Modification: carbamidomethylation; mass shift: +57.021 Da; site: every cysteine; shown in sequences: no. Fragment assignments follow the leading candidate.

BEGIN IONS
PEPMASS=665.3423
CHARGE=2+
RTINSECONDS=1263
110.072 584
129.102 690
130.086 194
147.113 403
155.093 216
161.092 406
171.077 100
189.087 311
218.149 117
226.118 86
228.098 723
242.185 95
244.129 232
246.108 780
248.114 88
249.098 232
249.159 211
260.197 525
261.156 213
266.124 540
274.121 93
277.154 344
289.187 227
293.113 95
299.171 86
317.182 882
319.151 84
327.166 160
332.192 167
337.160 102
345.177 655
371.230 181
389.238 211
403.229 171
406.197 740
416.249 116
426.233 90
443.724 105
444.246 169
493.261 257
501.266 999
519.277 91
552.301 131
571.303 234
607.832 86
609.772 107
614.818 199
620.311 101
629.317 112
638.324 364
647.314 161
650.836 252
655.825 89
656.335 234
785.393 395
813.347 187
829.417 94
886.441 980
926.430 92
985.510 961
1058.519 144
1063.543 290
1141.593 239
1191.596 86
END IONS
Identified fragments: 147.113 y1; 218.149 y2; 289.187 y3; 501.266 y5; 638.324 y6; 785.393 y7; 886.441 y8; 443.724 y8 2+; 985.510 y9; 493.261 y9 2+; 1141.593 y11; 571.303 y11 2+; 614.818 y12 2+; 189.087 b2; 246.108 b3; 345.177 b4; 444.246 b5; 829.417 b8; 129.102 y1-H2O; 130.086 y1-NH3; 620.311 y6-H2O; 171.077 b2-H2O; 228.098 b3-H2O; 327.166 b4-H2O; 426.233 b5-H2O; 161.092 a2; 317.182 a4; 416.249 a5; 656.335 p-H2O 2+; 226.118 int(SGV-H2O); 244.129 int(SGV); 110.072 immonium H
Proposed sequence: TSGVVTFHPDAAK (confidence 0.99)
Mods: none
Elemental formula: C59H92N16O19
Monoisotopic mass: 1328.6725 Da
Cleavages seen: 11 of 12
Protein match: Inter-alpha-trypsin inhibitor heavy chain H4-like (PSYICH_LOCUS13579, A0A9P0D302)
Protein's organism: Psylliodes chrysocephalus
Order not shown by the fragments: P9-D10

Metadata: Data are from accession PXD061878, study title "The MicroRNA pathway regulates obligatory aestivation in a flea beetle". The analysed material came from Psylliodes chrysocephalus. Experimental condition: material: whole body, adult females (pool of 4). The protease used was trypsin. The fragmentation method was HCD, and the measurements were made on Q Exactive.